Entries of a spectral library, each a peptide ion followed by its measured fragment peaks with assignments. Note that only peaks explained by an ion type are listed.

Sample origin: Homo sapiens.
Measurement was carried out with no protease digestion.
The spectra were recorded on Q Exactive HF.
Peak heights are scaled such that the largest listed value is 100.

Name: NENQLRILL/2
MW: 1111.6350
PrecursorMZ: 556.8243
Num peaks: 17
84.04 12 imm. E-H2O
86.10 100 imm. L/I
87.06 13 a1
101.07 6 imm. Q
102.06 11 imm. E
132.10 13 y1
216.10 15 a2
226.08 8 b2-H2O
244.09 8 b2
245.18 4 y2
378.19 5 b6++
514.37 4 y4
599.28 3 b5
627.45 7 y5
755.37 7 b6
755.51 6 y6
869.57 13 y7
Confidence: high, 99%